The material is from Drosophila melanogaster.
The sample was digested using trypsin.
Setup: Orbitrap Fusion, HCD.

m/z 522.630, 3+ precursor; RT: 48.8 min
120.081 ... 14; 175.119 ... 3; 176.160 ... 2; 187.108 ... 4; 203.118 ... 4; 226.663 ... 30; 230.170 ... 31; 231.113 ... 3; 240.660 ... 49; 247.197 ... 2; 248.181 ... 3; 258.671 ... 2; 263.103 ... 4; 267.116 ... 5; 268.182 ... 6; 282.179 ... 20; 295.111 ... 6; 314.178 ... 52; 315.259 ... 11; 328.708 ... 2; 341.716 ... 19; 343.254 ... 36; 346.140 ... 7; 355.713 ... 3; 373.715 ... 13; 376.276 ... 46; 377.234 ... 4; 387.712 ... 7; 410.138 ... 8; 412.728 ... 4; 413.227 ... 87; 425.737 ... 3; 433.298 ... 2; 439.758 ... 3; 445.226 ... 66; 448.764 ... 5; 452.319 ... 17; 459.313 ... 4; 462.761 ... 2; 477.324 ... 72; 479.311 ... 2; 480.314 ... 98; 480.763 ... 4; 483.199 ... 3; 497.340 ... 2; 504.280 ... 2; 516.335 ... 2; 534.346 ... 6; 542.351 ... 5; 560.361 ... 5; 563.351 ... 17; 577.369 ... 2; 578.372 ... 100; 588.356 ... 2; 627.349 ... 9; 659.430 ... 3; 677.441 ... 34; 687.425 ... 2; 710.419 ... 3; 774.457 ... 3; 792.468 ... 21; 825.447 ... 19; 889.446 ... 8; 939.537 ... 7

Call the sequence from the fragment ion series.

The precursor ion at m/z 522.630 carries charge 3+, so its neutral mass is 1564.868 Da.

The y series goes from the C-terminus, and its starting value is water plus a proton (19.018):
y1 376.276: +357.258 = K(+229.16)
y2 477.324: +101.048 = T
y3 578.372: +101.048 = T
y4 677.441: +99.069 = V
y5 792.468: +115.027 = D
y6 939.537: +147.069 = F
Spacing between the final y ion and MH+: 626.34 = a gap of unknown composition

In the b series, reading runs from the N-terminus and begins at a proton (1.007):
b1 343.254: +342.247 = L/I with the terminal +229.16
b2 480.314: +137.060 = H
b3 627.349: +147.035 = M(+15.99)
b5 889.446: +262.097 = a gap that fits D + F, or M + M (order open)

The peptide matched here is (tmt)-LHM(ox)FDVTTK(tmt); its mass is calculated as 1564.869 Da. Caveat: nothing in these steps tells L from I.

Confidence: 99%
Peaks accounted for:
ion	m/z
F immonium	120.081
intact tag	230.170
b2^2+	240.660
int(FD)	263.103
int(M(ox)F-CO)	267.116
int(M(ox)F)	295.111
b3^2+	314.178
a1	315.259
b1	343.254
y1	376.276
b4^2+	387.712
int(M(ox)FD)	410.138
b5^2+	445.226
a2	452.319
y2-H2O	459.313
y2	477.324
b2	480.314
y3-H2O	560.361
b3-CH4SO	563.351
y3	578.372
b3	627.349
y4-H2O	659.430
y4	677.441
b4-CH4SO	710.419
y5-H2O	774.457
y5	792.468
b5-CH4SO	825.447
b5	889.446
y6	939.537